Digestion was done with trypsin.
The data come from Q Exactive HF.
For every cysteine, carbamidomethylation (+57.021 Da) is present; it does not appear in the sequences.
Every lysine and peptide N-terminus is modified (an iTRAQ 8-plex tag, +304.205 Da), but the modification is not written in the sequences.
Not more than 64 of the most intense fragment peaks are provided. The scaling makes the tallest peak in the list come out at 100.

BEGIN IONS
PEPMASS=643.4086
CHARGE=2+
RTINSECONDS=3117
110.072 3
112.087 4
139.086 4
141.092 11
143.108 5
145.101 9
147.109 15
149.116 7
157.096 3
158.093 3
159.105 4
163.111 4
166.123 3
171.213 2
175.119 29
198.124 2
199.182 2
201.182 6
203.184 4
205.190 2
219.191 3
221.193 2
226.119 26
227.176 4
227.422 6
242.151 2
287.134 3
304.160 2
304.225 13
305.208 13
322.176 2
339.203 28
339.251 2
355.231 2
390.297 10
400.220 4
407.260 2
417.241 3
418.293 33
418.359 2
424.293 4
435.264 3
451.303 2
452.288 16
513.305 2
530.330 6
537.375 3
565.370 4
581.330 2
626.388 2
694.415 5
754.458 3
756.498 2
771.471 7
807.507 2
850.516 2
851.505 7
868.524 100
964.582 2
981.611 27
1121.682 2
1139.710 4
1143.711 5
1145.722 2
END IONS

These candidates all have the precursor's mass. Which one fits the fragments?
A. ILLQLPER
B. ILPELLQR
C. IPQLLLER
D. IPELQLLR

C fits best. Matches (b and y ions) = 4 for A, 3 for B, 8 for C and 4 for D.

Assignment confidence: 0.99
Peak assignments: 175.12 y1 | 304.16 y2 | 417.24 y3 | 530.33 y4 | 771.47 y6 | 868.52 y7 | 418.29 b1 | 756.50 b4 | 158.09 y1-17 | 287.13 y2-17 | 400.22 y3-17 | 513.31 y4-17 | 850.52 y7-18 | 851.51 y7-17 | 626.39 b3-17 | 390.30 a1 | 198.12 internal PQ-28 | 199.18 internal LL-28 | 226.12 internal PQ | 227.18 internal LL | 242.15 internal QL | 339.20 internal PQL | 355.23 internal QLL | 452.29 internal PQLL | 565.37 internal PQLLL | 694.42 internal PQLLLE | 112.09 R-17 immonium